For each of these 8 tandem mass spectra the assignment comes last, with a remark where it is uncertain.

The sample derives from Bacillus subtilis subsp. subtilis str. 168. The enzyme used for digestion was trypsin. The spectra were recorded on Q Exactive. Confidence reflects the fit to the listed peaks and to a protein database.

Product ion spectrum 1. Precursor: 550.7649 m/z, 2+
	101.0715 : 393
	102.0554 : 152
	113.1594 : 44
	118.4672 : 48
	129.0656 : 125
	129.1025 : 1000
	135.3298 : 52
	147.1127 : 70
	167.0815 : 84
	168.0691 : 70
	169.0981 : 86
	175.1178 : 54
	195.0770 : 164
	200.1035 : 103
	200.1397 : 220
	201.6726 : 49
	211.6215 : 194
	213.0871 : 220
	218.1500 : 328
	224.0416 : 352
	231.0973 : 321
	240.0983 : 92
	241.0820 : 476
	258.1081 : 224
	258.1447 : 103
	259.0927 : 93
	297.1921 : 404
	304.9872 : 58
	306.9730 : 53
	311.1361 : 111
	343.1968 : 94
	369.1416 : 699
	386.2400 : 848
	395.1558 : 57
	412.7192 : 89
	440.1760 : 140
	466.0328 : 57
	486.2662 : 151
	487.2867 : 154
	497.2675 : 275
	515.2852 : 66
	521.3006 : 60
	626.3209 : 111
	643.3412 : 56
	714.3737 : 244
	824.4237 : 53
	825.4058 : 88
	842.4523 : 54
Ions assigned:
m/z 218.1500: y2+ +KA
m/z 386.2400: y4+ +PA
m/z 515.2852: y5+ +E
m/z 258.1447: y5++
m/z 643.3412: y6+ +Q
m/z 714.3737: y7+ +A
m/z 259.0927: b2+ +EE
m/z 200.1397: y2-H2O+
m/z 497.2675: y5-H2O+
m/z 626.3209: y6-NH3+
m/z 824.4237: y8-H2O+
m/z 825.4058: y8-NH3+
m/z 412.7192: y8-H2O++
m/z 241.0820: b2-H2O+
m/z 369.1416: b3-H2O+
m/z 440.1760: b4-H2O+
m/z 102.0554: a1+
m/z 231.0973: a2+
m/z 169.0981: PA internal
m/z 200.1035: QA internal
m/z 240.0983: EQ-H2O internal
m/z 258.1081: EQ internal
m/z 297.1921: PAK internal
m/z 101.0715: imm(Q)
First choice: EEQAQEPAKA
Posterior probability: 99%
Organism: Bacillus subtilis

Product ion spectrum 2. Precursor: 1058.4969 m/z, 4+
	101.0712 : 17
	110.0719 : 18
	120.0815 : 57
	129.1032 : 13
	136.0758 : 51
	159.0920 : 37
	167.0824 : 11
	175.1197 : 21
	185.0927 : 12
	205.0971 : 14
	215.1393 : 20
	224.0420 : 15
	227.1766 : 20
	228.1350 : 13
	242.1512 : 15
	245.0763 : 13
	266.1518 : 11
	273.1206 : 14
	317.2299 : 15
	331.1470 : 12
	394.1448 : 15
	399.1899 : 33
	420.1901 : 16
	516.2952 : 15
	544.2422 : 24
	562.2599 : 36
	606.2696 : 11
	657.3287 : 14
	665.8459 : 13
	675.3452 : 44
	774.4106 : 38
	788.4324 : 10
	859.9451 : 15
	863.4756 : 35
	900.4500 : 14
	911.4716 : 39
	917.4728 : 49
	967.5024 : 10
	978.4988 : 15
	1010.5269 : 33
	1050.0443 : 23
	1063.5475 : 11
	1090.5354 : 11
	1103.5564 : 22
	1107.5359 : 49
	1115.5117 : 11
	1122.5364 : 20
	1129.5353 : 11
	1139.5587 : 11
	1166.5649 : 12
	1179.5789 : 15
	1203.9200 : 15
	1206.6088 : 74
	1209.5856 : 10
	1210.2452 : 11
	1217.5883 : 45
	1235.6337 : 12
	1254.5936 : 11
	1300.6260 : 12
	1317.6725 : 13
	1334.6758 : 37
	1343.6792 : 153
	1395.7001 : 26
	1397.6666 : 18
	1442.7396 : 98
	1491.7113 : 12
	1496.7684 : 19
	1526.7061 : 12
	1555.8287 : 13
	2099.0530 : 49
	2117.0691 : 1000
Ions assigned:
m/z 317.2299: y2+ +R[Methyl]K
m/z 788.4324: y6+
m/z 917.4728: y7+ +E
m/z 1103.5564: y8+ +W
m/z 1217.5883: y9+ +N
m/z 665.8459: y10++ +L
m/z 1235.6337: y20++
m/z 205.0971: b2+ +FG
m/z 420.1901: b5+ +GSA
m/z 606.2696: b6+ +W
m/z 129.1032: y1-H2O+
m/z 900.4500: y7-NH3+
m/z 657.3287: y10-NH3++
m/z 331.1470: b4-H2O+
m/z 101.0712: imm(Q)
m/z 110.0719: imm(H)
m/z 120.0815: imm(F)
m/z 136.0758: imm(Y)
m/z 159.0920: imm(W)
First choice: FGGSAWELDEASGQYYLHLFDVTQADLNWENEEVR[Methyl]K
Posterior probability: 30%

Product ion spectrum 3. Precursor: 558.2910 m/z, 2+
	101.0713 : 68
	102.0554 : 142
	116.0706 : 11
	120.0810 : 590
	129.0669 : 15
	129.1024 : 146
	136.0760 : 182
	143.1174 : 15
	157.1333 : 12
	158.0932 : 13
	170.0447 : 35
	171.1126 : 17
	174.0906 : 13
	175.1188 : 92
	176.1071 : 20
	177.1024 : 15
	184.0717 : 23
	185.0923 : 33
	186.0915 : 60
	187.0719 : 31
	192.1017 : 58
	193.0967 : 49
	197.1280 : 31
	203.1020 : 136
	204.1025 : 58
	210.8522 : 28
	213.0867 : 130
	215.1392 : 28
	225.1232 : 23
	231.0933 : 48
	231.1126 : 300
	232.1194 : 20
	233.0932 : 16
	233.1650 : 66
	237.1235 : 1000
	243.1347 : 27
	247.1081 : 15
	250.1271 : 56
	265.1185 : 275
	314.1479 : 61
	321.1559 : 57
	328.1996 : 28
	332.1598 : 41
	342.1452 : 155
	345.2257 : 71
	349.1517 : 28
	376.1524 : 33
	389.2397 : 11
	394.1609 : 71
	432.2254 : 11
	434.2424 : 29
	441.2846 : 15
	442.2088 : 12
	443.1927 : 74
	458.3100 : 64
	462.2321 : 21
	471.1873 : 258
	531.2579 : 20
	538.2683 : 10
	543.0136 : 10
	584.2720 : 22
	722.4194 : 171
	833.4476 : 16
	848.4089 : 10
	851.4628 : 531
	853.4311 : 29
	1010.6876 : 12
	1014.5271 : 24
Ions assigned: nothing assigned
First choice: not identified

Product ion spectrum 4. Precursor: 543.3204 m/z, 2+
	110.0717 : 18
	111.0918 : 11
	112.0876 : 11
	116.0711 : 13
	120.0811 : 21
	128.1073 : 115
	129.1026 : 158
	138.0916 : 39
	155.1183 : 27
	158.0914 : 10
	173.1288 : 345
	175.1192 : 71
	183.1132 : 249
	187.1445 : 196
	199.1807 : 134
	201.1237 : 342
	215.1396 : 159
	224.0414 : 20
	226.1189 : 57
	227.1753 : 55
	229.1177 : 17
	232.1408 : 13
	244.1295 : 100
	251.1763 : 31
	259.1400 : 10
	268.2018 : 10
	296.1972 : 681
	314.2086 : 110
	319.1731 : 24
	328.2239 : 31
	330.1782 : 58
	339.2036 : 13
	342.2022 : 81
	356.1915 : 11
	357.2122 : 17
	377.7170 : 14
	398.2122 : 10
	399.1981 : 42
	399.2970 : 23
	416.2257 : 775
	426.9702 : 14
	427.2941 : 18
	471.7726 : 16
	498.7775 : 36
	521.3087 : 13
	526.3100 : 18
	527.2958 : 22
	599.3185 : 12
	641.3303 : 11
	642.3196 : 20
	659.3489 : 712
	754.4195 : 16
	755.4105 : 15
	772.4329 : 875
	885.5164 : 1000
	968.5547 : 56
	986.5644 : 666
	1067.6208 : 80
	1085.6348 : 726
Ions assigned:
m/z 175.1192: y1+ +R
m/z 232.1408: y2+ +G
m/z 319.1731: y3+ +S
m/z 416.2257: y4+ +P
m/z 659.3489: y6+ +DK
m/z 330.1782: y6++
m/z 772.4329: y7+ +L
m/z 885.5164: y8+ +L
m/z 986.5644: y9+ +T
m/z 201.1237: b2+ +VT
m/z 314.2086: b3+ +L
m/z 427.2941: b4+ +L
m/z 158.0914: y1-NH3+
m/z 398.2122: y4-H2O+
m/z 399.1981: y4-NH3+
m/z 526.3100: y5-H2O+
m/z 527.2958: y5-NH3+
m/z 642.3196: y6-NH3+
m/z 754.4195: y7-H2O+
m/z 755.4105: y7-NH3+
m/z 377.7170: y7-H2O++
m/z 968.5547: y9-H2O+
m/z 183.1132: b2-H2O+
m/z 296.1972: b3-H2O+
m/z 173.1288: a2+
m/z 399.2970: a4+
m/z 1085.6348: precursor+
m/z 187.1445: TL-CO internal
m/z 199.1807: LL-CO internal
m/z 215.1396: TL internal
m/z 227.1753: LL internal
m/z 229.1177: LD internal
m/z 244.1295: DK internal
m/z 328.2239: TLL internal
m/z 342.2022: LLD internal
m/z 357.2122: LDK internal
m/z 112.0876: imm(R-NH3)
First choice: VTLLDKPSGR
Posterior probability: 99%
Organism: Bacillus subtilis

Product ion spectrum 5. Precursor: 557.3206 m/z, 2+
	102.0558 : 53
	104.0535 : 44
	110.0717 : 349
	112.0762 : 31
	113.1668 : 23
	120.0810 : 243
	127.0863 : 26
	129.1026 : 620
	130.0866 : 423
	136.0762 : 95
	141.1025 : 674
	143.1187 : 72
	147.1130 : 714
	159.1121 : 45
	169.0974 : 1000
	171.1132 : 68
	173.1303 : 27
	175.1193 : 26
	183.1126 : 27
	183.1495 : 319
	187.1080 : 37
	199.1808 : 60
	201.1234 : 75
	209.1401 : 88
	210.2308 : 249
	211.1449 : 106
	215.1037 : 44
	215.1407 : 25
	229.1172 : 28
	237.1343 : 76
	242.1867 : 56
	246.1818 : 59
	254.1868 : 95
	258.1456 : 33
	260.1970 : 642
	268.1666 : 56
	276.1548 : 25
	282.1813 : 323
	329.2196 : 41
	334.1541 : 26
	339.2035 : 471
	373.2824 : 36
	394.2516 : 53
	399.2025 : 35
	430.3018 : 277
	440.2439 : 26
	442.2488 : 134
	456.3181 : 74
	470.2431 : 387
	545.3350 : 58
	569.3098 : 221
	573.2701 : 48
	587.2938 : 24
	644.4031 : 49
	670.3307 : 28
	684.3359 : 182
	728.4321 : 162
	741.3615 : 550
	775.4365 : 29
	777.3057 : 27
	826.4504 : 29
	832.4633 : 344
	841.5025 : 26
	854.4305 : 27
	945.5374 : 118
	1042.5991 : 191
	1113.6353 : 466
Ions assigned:
m/z 147.1130: y1+ +K
m/z 260.1970: y2+ +I
m/z 373.2824: y3+ +L
m/z 775.4365: y6+ +DC[+71.0371]L
m/z 242.1867: b2+ +KL
m/z 339.2035: b3+ +N[-17.0265]
m/z 741.3615: b6+ +DC[+71.0371]L
m/z 129.1026: y1-H2O+
m/z 130.0866: y1-NH3+
m/z 1113.6353: precursor+
First choice: KLN[-17.0265]DC[+71.0371]LLIK
Posterior probability: 40%

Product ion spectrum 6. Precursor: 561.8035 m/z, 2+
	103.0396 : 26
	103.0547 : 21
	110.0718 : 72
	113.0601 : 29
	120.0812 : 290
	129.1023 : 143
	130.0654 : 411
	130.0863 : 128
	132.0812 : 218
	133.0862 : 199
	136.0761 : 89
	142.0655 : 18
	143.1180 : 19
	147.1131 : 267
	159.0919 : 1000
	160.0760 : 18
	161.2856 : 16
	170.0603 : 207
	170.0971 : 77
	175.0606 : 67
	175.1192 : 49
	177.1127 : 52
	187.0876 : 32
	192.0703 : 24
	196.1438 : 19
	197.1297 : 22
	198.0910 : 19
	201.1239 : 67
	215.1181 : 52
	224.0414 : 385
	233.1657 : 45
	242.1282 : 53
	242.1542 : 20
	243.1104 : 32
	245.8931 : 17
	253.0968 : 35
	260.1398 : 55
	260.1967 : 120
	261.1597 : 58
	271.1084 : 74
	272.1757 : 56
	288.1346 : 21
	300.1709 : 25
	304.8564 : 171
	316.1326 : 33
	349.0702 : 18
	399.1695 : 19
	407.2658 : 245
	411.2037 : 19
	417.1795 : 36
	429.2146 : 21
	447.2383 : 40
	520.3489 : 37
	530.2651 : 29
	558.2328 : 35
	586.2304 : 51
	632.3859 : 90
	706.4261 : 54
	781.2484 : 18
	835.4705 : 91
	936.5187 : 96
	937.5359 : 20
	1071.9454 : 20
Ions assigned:
m/z 147.1131: y1+ +K
m/z 260.1967: y2+ +L
m/z 407.2658: y3+ +F
m/z 520.3489: y4+ +I
m/z 706.4261: y5+ +W
m/z 835.4705: y6+ +Q[Deamidated]
m/z 936.5187: y7+ +T
m/z 288.1346: b2+ +WT
m/z 417.1795: b3+ +Q[Deamidated]
m/z 129.1023: y1-H2O+
m/z 130.0863: y1-NH3+
m/z 399.1695: b3-H2O+
m/z 586.2304: b4-NH3+
m/z 260.1398: a2+
m/z 233.1657: IF-CO internal
m/z 261.1597: IF internal
m/z 272.1757: WI-CO internal
m/z 300.1709: WI internal
m/z 429.2146: Q[Deamidated]WI internal
m/z 447.2383: WIF internal
m/z 120.0812: imm(F)
m/z 159.0919: imm(W)
First choice: WTQ[Deamidated]WIFLK
Posterior probability: 99%
Organism: Bacillus subtilis

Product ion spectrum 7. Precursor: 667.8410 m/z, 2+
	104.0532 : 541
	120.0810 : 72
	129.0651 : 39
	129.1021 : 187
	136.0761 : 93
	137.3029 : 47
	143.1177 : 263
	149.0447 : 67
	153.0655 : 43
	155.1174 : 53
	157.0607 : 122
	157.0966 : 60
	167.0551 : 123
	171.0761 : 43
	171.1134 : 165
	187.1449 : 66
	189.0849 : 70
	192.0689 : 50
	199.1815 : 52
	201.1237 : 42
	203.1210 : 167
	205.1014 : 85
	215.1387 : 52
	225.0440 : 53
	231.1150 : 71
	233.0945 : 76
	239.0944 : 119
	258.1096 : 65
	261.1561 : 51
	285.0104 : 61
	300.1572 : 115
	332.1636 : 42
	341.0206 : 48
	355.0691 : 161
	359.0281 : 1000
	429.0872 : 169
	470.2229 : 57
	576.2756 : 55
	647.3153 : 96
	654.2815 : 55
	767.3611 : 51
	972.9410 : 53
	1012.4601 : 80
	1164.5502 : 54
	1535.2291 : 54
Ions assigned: nothing assigned
First choice: unidentified

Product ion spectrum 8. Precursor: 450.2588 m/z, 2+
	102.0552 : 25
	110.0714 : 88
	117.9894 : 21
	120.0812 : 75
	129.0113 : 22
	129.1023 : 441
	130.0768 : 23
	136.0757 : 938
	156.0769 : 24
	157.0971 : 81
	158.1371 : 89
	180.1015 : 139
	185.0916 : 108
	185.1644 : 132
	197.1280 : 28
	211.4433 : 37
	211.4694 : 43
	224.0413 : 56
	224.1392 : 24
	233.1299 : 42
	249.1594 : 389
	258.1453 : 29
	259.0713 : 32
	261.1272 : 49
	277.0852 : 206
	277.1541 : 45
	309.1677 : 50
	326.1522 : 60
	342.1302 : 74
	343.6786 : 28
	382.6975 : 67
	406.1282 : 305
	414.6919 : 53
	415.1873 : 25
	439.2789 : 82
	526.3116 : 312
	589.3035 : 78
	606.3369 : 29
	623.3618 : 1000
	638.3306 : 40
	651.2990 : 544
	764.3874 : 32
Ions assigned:
m/z 439.2789: y3+ +IHR[Methyl]
m/z 526.3116: y4+ +S
m/z 623.3618: y5+ +P
m/z 277.1541: b2+ +LY
m/z 309.1677: y2-NH3+
m/z 606.3369: y5-NH3+
m/z 249.1594: a2+
m/z 157.0971: PS-CO internal
m/z 185.0916: PS internal
m/z 110.0714: imm(H)
m/z 136.0757: imm(Y)
First choice: LYPSIHR[Methyl]
Posterior probability: 85%
Organism: Bacillus subtilis